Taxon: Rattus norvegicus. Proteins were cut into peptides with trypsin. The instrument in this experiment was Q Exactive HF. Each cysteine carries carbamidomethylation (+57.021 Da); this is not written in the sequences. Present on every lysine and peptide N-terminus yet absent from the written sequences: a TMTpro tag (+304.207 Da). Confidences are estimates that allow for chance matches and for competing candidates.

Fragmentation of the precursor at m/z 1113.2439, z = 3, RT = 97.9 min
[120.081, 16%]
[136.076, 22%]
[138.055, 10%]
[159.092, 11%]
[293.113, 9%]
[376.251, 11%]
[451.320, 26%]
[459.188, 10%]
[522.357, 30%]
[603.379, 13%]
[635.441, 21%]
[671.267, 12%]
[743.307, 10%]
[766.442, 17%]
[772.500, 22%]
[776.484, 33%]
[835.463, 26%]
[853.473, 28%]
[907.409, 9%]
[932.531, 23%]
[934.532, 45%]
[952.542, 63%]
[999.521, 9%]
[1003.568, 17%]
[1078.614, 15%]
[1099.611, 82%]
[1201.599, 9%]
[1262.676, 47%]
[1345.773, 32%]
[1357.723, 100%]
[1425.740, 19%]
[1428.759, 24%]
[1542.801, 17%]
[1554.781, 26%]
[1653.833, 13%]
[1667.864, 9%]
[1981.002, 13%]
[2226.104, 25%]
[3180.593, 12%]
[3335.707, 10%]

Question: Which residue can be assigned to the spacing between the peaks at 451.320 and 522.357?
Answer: Taking the difference yields 71.037, in agreement with alanine (A), residue mass 71.037.

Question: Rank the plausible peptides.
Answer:
#1 ALNYSVFYYEIQNAPEQACHLAK	99%

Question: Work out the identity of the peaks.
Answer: 120.081 (imm(F)); 136.076 (imm(Y)); 293.113 (int(YE)); 376.251 (b(1)); 451.320 (y(1)); 522.357 (y(2)); 603.379 (b(3)); 635.441 (y(3)); 766.442 (b(4)); 772.500 (y(4)); 835.463 (b(5)-H2O); 853.473 (b(5)); 932.531 (y(5)); 934.532 (b(6)-H2O); 952.542 (b(6)); 1003.568 (y(6)); 1099.611 (b(7)); 1262.676 (b(8)); 1357.723 (y(9)); 1425.740 (b(9)); 1428.759 (y(10)); 1542.801 (y(11)); 1554.781 (b(10)); 1653.833 (y(12)-NH3); 1667.864 (b(11)); 1981.002 (b(14))